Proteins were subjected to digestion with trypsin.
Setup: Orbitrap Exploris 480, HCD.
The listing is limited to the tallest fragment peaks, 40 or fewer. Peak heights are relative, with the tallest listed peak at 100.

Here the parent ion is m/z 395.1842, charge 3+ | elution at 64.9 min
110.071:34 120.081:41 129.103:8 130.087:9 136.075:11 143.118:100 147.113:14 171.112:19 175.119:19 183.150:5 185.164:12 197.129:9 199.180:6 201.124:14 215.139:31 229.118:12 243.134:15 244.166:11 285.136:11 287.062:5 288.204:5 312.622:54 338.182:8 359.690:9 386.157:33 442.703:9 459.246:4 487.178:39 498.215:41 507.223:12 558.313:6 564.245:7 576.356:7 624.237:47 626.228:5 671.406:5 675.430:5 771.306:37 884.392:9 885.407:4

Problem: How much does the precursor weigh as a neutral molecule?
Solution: (m/z − 1.00728) × 3 = 1182.531 Da.

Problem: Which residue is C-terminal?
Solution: R, that is, arginine.

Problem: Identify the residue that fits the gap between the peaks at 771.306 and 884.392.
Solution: gap=113.086; residue=leucine or isoleucine (L/I); residue mass=113.084

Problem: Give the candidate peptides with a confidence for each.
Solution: AVELFHC(mmts)YR, probability 0.99

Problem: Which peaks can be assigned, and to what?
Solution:
mz,ion
110.071,imm(H)
120.081,imm(F)
136.075,imm(Y)
143.118,a_2
171.112,b_2
175.119,y_1
201.124,int(VE-CO)
215.139,int(EL-CO)
229.118,int(VE)
243.134,int(EL)
285.136,int(FH)
287.062,int(HC(mmts))
312.622,y_4++
338.182,y_2
386.157,y_5++
442.703,y_6++
487.178,y_3
498.215,y_7-H2O++
507.223,y_7++
624.237,y_4
771.306,y_5
884.392,y_6

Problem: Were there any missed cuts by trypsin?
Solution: No missed sites.

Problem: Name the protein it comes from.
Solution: Tyrosine-protein phosphatase non-receptor type 9 (Ptpn9, Q641Z2), residues 61 to 69.